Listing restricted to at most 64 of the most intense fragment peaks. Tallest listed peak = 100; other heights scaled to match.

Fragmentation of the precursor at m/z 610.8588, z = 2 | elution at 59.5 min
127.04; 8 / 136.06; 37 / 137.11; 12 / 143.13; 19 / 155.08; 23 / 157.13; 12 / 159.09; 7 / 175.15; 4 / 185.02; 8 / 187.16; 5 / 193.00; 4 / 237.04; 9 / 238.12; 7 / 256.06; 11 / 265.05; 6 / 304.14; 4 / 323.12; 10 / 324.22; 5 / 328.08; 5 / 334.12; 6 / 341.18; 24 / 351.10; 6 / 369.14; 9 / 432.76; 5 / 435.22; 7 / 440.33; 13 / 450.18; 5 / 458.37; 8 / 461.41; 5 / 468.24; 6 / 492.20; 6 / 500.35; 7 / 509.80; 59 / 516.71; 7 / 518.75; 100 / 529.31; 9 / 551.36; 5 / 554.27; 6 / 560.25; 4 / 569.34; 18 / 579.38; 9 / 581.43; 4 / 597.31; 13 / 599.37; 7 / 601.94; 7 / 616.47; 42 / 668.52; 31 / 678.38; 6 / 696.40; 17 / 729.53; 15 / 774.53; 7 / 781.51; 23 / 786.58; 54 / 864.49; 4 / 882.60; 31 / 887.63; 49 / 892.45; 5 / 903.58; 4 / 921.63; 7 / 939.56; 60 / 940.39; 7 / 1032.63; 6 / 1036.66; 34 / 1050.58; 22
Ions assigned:
  155.08 y1
  341.18 y2
  569.34 y4
  668.52 y5
  882.60 y7
  939.56 y8
  1036.66 y9
  518.75 y9^2+
  551.36 y4-H2O
  864.49 y7-H2O
  921.63 y8-H2O
  509.80 y9-H2O^2+
  157.13 a2
  440.33 y3 or b5
  781.51 y6 or b8
  601.94 precursor-H2O^2+
  159.09 W immonium
  940.39 y8 M+1
Leading candidate: LAPGTIVEVWK(+8.01), 99%
Elemental formula: C52[13C]6H93N11[15N]2O15 | Calculated monoisotopic mass: 1219.7056 Da | Precursor mass error: -2.1 ppm | Cleavages seen: 7 of 10 | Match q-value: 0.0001 | Source protein: Beta-hexosaminidase subunit beta (HEXB, P07686) | Organism: Homo sapiens | Measured neutral mass: 1219.703 Da

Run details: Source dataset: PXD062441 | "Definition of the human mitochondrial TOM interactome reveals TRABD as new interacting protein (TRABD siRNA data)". The sample originates from Homo sapiens. Sample conditions: strain: HEK293 Flp-In T-REx; material: whole cell lysate; medium: SILAC DMEM high glucose with 10% dialyzed FBS; time: 72 h after siRNA transfection; silac mix: TRABD siRNA versus non-targeting siRNA. The protein sample was treated with trypsin for digestion. Run on Orbitrap Ascend, fragmented with HCD. The fragment scans are low resolution (about ±0.5 m/z).